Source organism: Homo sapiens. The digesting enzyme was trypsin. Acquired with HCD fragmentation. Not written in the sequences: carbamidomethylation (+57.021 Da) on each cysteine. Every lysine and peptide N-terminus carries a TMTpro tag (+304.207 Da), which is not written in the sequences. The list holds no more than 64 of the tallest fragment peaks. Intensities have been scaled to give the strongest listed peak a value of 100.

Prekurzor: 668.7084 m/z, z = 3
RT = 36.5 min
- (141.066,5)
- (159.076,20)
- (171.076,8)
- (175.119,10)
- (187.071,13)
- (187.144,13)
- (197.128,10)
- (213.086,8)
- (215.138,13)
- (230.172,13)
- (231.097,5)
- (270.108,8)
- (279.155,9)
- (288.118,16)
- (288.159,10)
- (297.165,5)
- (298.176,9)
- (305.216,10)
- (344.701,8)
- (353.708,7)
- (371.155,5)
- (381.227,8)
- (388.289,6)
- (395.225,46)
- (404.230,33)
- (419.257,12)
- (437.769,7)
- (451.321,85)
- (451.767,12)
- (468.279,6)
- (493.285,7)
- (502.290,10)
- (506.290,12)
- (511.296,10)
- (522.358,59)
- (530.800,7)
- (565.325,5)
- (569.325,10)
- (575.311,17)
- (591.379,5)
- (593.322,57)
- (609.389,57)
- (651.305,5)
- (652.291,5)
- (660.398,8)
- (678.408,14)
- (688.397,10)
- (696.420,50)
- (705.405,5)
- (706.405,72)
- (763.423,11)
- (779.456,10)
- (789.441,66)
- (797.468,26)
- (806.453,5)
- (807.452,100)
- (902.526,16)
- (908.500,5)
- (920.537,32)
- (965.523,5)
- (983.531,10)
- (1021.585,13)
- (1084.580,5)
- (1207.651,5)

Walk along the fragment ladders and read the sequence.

The neutral mass calculated from the precursor m/z 668.7084 and charge 3+ is 2003.103 Da.

y ladder (C-terminus first), start = water + proton (19.018):
y1 451.321: +432.303 = K(+304.21)
y2 522.358: +71.037 = A
y3 609.389: +87.031 = S
y4 696.420: +87.031 = S
y5 797.468: +101.048 = T
y ion 983.531: +186.063 = a gap that fits W, or A + D, or E + G (order open)
y ion 1084.580: +101.049 = T
The last y ion falls 919.53 short of MH+, which corresponds to an unassigned stretch

b ions: N-terminus first, starting mass one proton (1.007):
b1 419.257: +418.250 = N with the terminal +304.21
b2 506.290: +87.033 = S
b3 593.322: +87.032 = S
b4 706.405: +113.083 = L/I
b5 807.452: +101.047 = T
b6 920.537: +113.085 = L/I
b7 1021.585: +101.048 = T
b ion 1207.651: +186.066 = a gap that fits W, or A + D, or E + G (order open)

Together the steps give NSSLTLT<186.066>TSSAK, with each open stretch written as its mass. L stands for leucine or isoleucine, which have the same mass.

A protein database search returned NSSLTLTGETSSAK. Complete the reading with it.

186.066 Da is GE, whose residues add up to 186.064.
Whole peptide: calculated 2003.103 Da, measured 2003.103.

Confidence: almost certain
What each peak is:
  141.066 internal-TG-H2O
  159.076 internal-TG
  187.071 internal-GE
  187.144 internal-LT-CO
  197.128 internal-LT-H2O
  213.086 internal-ET-H2O
  215.138 internal-LT
  231.097 internal-ET
  270.108 internal-TGE-H2O
  288.118 internal-TGE
  305.216 intact tag
  419.257 b1
  451.321 y1
  506.290 b2
  522.358 y2
  565.325 a3
  575.311 b3-H2O
  591.379 y3-H2O
  593.322 b3
  609.389 y3
  678.408 y4-H2O
  688.397 b4-H2O
  696.420 y4
  706.405 b4
  779.456 y5-H2O
  789.441 b5-H2O
  797.468 y5
  807.452 b5
  902.526 b6-H2O
  908.500 y6-H2O
  920.537 b6
  965.523 y7-H2O
  983.531 y7
  1021.585 b7
  1084.580 y8
  1207.651 b9